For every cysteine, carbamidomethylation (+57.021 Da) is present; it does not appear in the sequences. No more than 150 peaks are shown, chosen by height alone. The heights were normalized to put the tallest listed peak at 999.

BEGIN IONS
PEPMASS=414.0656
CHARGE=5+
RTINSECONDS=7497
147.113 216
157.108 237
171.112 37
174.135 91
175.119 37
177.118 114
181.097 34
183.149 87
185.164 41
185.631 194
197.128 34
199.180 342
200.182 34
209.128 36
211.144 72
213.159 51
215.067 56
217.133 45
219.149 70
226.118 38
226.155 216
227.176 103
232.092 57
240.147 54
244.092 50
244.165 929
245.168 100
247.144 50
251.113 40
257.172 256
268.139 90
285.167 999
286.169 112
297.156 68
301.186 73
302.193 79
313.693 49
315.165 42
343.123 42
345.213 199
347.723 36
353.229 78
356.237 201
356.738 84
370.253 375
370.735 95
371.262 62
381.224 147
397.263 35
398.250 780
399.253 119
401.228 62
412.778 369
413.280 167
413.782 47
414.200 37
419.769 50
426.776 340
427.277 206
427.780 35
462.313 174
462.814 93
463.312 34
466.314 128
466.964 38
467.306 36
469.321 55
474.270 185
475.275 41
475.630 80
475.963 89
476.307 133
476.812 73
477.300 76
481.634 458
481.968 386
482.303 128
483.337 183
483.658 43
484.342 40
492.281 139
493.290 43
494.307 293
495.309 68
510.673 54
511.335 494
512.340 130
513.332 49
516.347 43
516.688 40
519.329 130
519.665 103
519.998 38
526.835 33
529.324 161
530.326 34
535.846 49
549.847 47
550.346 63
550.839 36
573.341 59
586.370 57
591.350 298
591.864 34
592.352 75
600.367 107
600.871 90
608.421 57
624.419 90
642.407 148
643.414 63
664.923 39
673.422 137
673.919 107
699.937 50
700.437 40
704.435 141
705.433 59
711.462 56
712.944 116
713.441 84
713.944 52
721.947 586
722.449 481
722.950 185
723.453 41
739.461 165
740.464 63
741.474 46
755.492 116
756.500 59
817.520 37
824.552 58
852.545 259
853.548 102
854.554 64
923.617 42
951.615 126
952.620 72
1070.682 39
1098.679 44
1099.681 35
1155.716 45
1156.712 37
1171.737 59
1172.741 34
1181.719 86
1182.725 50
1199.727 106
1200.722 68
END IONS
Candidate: RQILLPFRKPLIVFTPK (confidence 0.99)
Modifications: none
Calculated monoisotopic mass: 2065.2928 Da
Mass error: -0.6 ppm
Bonds covered: 12 of 16
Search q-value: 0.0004
Residues whose order the peaks leave open: R1-Q2, F7-P10
Fragment annotation: y1 147.113, internal LP-CO 183.149, internal IV-CO 185.164, internal IL-CO 199.180, internal IL-CO iso1 200.182, internal LP 211.144, internal IV 213.159, internal VF-CO 219.149, y2-H2O 226.155, internal IL 227.176, y2 244.165, y2 iso1 245.168, internal VF 247.144, a2 257.172, b2-NH3 268.139, b2 285.167, b2 iso1 286.169, y3 345.213, a3 370.253, b3-NH3 381.224, b3 398.250, b3 iso1 399.253, internal PFR 401.228, y4-H2O 474.270, y4-H2O iso1 475.275, y12(3+) 481.634, y12(3+) iso1 481.968, y12(3+) iso2 482.303, a4 483.337, a4 iso1 484.342, y4 492.281, b4-NH3 494.307, b4-NH3 iso1 495.309, b4 511.335, b4 iso1 512.340, y13(3+) 519.329, y13(3+) iso1 519.665, y13(3+) iso2 519.998, internal PFRK 529.324, internal PFRK iso1 530.326, y5-H2O 573.341, y5 591.350, y5 iso1 592.352, b5 624.419, y11(2+) 673.422, y11(2+) iso1 673.919, y6 704.435, y6 iso1 705.433, y12-H2O(2+) 712.944, y12-H2O(2+) iso1 713.441, y12-H2O(2+) iso2 713.944, y12(2+) 721.947, y12(2+) iso1 722.449, y12(2+) iso2 722.950, y12(2+) iso3 723.453, internal PFRKPL 739.461, internal PFRKPL iso1 740.464, y7 817.520, b14-H2O(2+) 852.545

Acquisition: Material from Mus musculus was analysed. The sample: genotype: wild type. Enzymatic digestion was performed using trypsin. Which instrument and fragmentation? Q Exactive Plus and HCD.